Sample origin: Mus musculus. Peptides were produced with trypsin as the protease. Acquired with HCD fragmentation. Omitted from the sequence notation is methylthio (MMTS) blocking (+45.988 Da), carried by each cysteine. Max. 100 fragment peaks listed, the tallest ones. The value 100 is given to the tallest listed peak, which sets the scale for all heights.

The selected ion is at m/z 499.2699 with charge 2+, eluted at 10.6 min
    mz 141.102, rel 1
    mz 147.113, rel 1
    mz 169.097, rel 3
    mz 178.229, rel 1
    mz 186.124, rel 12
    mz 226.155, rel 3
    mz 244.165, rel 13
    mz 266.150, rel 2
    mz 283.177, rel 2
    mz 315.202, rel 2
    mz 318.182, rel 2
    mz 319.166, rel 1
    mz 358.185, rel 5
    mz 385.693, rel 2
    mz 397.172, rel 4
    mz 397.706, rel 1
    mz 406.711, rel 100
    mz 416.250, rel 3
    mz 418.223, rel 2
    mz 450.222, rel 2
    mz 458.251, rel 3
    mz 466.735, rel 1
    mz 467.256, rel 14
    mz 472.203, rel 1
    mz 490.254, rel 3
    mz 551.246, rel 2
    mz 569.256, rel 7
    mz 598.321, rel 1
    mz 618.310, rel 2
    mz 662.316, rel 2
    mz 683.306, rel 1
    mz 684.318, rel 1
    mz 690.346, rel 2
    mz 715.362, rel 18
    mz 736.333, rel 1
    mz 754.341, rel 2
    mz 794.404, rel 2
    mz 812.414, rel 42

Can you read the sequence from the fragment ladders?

In neutral form, the 2+ precursor at m/z 499.2699 has a mass of 996.525 Da.

Take water plus a proton (19.018) as the start and read the y series from the C-terminus:
y1 147.113: +128.095 = K
y2 244.165: +97.052 = P
y3 315.202: +71.037 = A
y4 416.250: +101.048 = T
y6 618.310: +202.060 = a mass that would fit A + M, or D + S
y7 715.362: +97.052 = P
y8 812.414: +97.052 = P
Interval from the last y ion to the full peptide (MH+): 185.12 = a mass that would fit G + K

We read the b series from the N-terminus, starting from a proton (1.007):
b2 186.124: +185.117 = a mass that would fit G + K
b3 283.177: +97.053 = P
b5 467.256: +184.079 = a mass that would fit P + S

Given the precursor mass, the b ion at 467.256 and the y ion at 618.310 break bonds that are 87.03 apart: S
Given the precursor mass, the b ion at 467.256 and the y ion at 416.250 break bonds that are 115.03 apart: D

These singly charged ions give only part of the sequence: {185.117}PPSDTAPK.

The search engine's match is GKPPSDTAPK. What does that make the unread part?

GK weighs 185.116, for the gap of 185.117.
Peptide mass: 996.524 Da (calculated).

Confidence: near certain, 99%
Fragment matches: 147.113 (y1); 169.097 (b2-NH3); 186.124 (b2); 226.155 (y2-H2O); 244.165 (y2); 266.150 (b3-NH3); 283.177 (b3); 315.202 (y3); 358.185 (y7++); 397.172 (PPSD internal); 397.706 (y8-H2O++); 406.711 (y8++); 416.250 (y4); 467.256 (b5); 472.203 (PSDTA internal); 569.256 (PPSDTA internal); 618.310 (y6); 715.362 (y7); 794.404 (y8-H2O); 812.414 (y8)